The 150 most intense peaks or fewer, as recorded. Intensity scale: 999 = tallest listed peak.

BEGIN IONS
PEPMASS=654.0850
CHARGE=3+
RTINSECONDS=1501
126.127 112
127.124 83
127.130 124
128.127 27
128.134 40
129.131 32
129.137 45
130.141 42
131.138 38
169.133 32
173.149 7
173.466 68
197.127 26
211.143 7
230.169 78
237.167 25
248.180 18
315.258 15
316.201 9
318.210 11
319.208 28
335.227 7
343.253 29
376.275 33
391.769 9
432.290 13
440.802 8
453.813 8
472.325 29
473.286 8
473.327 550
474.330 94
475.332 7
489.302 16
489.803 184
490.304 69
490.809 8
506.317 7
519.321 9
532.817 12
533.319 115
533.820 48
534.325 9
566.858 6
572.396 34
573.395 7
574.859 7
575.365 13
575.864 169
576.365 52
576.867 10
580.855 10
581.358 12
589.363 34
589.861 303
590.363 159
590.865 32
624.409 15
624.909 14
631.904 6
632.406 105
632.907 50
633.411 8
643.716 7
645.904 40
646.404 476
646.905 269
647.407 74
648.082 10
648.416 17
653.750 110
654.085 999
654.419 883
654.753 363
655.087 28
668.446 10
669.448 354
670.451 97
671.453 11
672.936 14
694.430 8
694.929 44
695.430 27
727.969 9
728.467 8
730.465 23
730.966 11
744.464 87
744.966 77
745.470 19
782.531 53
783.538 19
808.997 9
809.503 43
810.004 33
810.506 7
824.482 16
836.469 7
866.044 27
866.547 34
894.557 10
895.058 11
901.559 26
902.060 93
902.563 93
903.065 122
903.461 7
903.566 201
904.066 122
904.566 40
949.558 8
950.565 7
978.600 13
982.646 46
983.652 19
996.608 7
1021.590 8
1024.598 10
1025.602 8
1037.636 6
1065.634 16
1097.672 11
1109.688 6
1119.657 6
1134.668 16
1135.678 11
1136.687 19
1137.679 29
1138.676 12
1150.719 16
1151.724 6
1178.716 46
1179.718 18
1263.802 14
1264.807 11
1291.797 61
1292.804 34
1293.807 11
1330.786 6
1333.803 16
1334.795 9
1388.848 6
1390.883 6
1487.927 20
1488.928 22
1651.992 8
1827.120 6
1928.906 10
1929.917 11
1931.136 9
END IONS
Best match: [TMT6plex]-IYK[TMT6plex]DSLLPVPK[TMT6plex] [confident]
Chemical formula: C85[13C]12H161N16[15N]3O22 | Explained intensity: 77% | Bond coverage: 10 of 10 | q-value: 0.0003 | Species: Chaetomium thermophilum | Order taken from the database: none
Assignments:
y1 +K[TMT6plex]	376.275
y2 +P	473.327
y2++	237.167
y3 +V	572.396
y4 +P	669.448
y4++	335.227
y5 +L	782.531
y5++	391.769
y7 +SL	982.646
y8 +D	1097.672
y9++ +K[TMT6plex]	727.969
y10++ +Y	809.503
b1 +[TMT6plex]-I	343.253
b2 +Y	506.317
b3++ +K[TMT6plex]	432.290
b4 +D	978.600
b4++	489.803
b5 +S	1065.634
b5++	533.319
b6 +L	1178.716
b6++	589.861
b7 +L	1291.797
b7++	646.404
b8 +P	1388.848
b8++	694.929
b9 +V	1487.927
b9++	744.464
b6-H2O++	580.855
a1	315.258
a5	1037.636
a6	1150.719
a7	1263.802
p-H2O+++	648.082
p+++	654.085
internal-PV-CO	169.133
internal-PV	197.127
internal-LP	211.143
whole tag	230.169
reporter ion	126.127
reporter ion	127.124
reporter ion	127.130
reporter ion	128.127
reporter ion	128.134
reporter ion	129.131
reporter ion	129.137
reporter ion	130.141
reporter ion	131.138
y2 isotope	474.330
y2 2nd isotope	475.332
b4++ isotope	490.304
b4++ 2nd isotope	490.809
b5++ isotope	533.820
b5++ 2nd isotope	534.325
y3 isotope	573.395
b6-H2O++ isotope	581.358
b6++ isotope	590.363
b6++ 2nd isotope	590.865
b7++ isotope	646.905
b7++ 2nd isotope	647.407
p-H2O+++ isotope	648.416
p+++ isotope	654.419
p+++ 2nd isotope	654.753
p+++ 3rd isotope	655.087
y4 isotope	670.451
y4 2nd isotope	671.453
b8++ isotope	695.430
y9++ isotope	728.467
b9++ isotope	744.966
b9++ 2nd isotope	745.470
y5 isotope	783.538
y10++ isotope	810.004
y10++ 2nd isotope	810.506
y7 isotope	983.652
a6 isotope	1151.724
b6 isotope	1179.718
a7 isotope	1264.807
b7 isotope	1292.804
b7 2nd isotope	1293.807
b9 isotope	1488.928

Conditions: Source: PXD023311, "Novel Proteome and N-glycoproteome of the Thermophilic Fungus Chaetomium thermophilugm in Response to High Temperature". Taxon: Thermochaetoides thermophila. Sample conditions: strain: CGMCC 3.17990; material: mycelium; medium: CCM medium; time: 3 days growth; temperature: 30, 50 and 55 °C mixed in one TMT set; fraction: 8. For digestion, trypsin was used. Instrument = Q Exactive Plus; fragmentation = HCD.